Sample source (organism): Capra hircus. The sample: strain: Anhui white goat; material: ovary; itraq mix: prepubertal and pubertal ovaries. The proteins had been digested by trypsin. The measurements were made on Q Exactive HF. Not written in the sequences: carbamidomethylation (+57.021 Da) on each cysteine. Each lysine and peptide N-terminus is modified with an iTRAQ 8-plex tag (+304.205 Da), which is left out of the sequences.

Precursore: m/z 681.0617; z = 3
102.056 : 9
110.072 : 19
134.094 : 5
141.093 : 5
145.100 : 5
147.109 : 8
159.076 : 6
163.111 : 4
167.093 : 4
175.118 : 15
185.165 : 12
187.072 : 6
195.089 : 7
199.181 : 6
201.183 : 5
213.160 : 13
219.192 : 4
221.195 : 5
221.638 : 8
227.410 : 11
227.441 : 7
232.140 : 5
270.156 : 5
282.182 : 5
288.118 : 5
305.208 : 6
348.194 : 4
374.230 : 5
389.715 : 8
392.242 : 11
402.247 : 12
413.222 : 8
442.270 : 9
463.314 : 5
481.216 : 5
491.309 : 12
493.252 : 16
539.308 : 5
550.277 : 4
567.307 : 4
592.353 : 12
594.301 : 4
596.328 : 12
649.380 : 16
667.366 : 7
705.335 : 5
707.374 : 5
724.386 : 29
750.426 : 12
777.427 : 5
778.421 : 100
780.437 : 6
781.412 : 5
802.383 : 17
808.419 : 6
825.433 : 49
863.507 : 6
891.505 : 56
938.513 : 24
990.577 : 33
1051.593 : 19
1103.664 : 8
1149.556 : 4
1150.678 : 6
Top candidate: SVTGEIVLITGAGHGIGR (99%)
Modified residues: only the fixed ones; Precursor error: -0.1 ppm; Explained intensity: 74%; Cleavages seen: 16 of 17; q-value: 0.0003; Precursor neutral mass: 2040.163 Da
Assigned peaks: 102.056 imm. E, 110.072 imm. H, 159.076 int(TG), 167.093 int(GH-CO), 175.118 y(1), 185.165 int(IV-CO), 187.072 int(GE), 195.089 int(GH), 213.160 int(IV), 232.140 y(2), 270.156 y(5)²⁺, 288.118 int(TGE), 392.242 b(1), 402.247 y(4), 413.222 y(9)²⁺, 463.314 a(2), 491.309 b(2), 539.308 y(5), 592.353 b(3), 596.328 y(6), 649.380 b(4), 667.366 y(7), 724.386 y(8), 750.426 a(5), 778.421 b(5), 808.419 y(9)-NH3, 825.433 y(9), 891.505 b(6), 938.513 y(10), 990.577 b(7), 1051.593 y(11), 1103.664 b(8), 1150.678 y(12)